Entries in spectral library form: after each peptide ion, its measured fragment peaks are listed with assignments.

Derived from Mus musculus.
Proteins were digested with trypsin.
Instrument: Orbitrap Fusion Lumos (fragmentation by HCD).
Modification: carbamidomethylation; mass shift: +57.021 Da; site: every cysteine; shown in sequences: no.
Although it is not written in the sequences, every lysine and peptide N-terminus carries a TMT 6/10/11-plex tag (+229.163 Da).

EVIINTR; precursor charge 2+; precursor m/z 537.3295
BEGIN PEAKS
    120.081 / 4
    136.087 / 4
    158.092 / 13 = y1-NH3
    166.061 / 4
    175.119 / 50 = y1
    178.200 / 12
    188.160 / 5
    213.160 / 4 = internal VI
    216.098 / 6 = internal NT
    225.098 / 17
    230.170 / 31 = cleaved tag
    235.082 / 8
    236.067 / 14
    241.129 / 4
    253.093 / 45
    257.161 / 5
    259.140 / 14 = y2-NH3
    276.167 / 9 = y2
    286.140 / 12
    301.152 / 6
    304.163 / 4
    328.198 / 5
    331.218 / 15 = a1
    345.225 / 6
    346.140 / 7
    350.110 / 6
    355.173 / 5
    356.157 / 8
    359.213 / 39 = b1
    368.120 / 8
    373.183 / 15 = y3-NH3
    376.276 / 7
    390.210 / 6 = y3
    402.246 / 6
    414.237 / 4
    430.287 / 11 = a2
    458.281 / 67 = b2
    458.308 / 8
    469.241 / 4
    477.324 / 12
    486.268 / 5 = y4-NH3
    503.294 / 10 = y4
    515.316 / 13
    528.324 / 8 = precursor-H2O++
    543.371 / 10 = a3
    571.365 / 100 = b3
    576.392 / 13
    605.377 / 12
    616.378 / 18 = y5
    656.454 / 5 = a4
    684.449 / 46 = b4
    689.476 / 9
    706.424 / 32
    715.446 / 42 = y6
    770.498 / 5 = a5
    798.492 / 33 = b5
    803.440 / 7
    821.451 / 47
    844.488 / 21
    898.503 / 6
    901.513 / 5
    915.524 / 34
    916.522 / 98
    919.532 / 74
END PEAKS
Confidence in the match: 0.99